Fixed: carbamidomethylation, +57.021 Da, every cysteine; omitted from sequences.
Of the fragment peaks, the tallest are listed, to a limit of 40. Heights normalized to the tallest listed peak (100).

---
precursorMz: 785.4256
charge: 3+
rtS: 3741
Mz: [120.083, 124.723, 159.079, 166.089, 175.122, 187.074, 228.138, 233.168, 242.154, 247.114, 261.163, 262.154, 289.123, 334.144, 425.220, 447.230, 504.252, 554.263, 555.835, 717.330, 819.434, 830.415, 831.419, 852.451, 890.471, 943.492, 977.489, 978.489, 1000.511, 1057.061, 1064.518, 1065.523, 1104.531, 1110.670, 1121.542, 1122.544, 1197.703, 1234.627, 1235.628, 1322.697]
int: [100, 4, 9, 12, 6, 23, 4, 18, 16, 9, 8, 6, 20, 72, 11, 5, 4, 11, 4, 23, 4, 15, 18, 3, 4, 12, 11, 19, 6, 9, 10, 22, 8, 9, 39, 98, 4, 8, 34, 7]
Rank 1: IQINPNEDIDKALAAIEETTR
How sure: 90%
Close rivals: n/a
Modifications: none | Formula: C100H168N28O37 | Monoisotopic mass: 2353.2125 Da | Precursor mass error: +18.0 ppm | Backbone bonds with an ion: 6 of 20 | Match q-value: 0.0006 | Organism: Brochothrix thermosphacta | Measured neutral mass: 2353.255 Da
Annotation: 175.122 y1, 242.154 b2, 819.434 y7, 890.471 y8, 943.492 y17++, 1000.511 y18++, 1057.061 y19++
Likely interfering peptide: DAFLGSFLYEYSR, charge 2, m/z 784.39; its peaks: 187.074 b2, 262.154 y2, 334.144 b3, 425.220 y3, 447.230 b4, 504.252 b5, 554.263 y4, 717.330 y5, 830.415 y6, 977.489 y7, 1064.518 y8, 1121.542 y9, 1234.627 y10

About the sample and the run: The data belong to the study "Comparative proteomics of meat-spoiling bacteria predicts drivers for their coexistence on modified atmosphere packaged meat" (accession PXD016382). Recorded for this sample: material: bacterial cells; medium: meat simulation medium; time: exponential growth phase. The protease used was trypsin. The measurements used Q Exactive HF-X as the mass spectrometer and HCD for fragmentation.